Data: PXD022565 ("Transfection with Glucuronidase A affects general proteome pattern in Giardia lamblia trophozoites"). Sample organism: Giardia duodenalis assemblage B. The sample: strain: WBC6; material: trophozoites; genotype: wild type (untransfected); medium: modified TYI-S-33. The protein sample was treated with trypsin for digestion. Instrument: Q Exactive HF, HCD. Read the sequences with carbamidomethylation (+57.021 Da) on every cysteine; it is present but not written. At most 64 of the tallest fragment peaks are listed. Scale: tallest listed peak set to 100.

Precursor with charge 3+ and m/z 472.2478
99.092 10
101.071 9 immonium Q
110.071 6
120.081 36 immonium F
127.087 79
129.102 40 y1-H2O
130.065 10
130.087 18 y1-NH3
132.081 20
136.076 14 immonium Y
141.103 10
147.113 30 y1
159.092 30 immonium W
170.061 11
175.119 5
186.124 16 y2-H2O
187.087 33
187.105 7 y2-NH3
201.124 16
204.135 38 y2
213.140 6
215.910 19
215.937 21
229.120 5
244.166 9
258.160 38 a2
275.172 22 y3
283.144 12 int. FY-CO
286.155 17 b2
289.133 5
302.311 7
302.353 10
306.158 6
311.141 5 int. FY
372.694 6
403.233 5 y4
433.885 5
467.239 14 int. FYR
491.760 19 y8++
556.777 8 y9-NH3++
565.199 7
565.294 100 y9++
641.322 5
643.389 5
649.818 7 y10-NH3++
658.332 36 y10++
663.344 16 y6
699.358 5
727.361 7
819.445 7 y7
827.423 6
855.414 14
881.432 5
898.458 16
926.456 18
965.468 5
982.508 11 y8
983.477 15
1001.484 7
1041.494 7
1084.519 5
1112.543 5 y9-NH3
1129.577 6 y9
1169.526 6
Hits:
1) VWFYRPYQAGK | 0.99
Modified residues: none; Formula: C70H95N17O15; Error: +1.6 ppm; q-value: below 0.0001; Stretches of unproven order: P6-Y7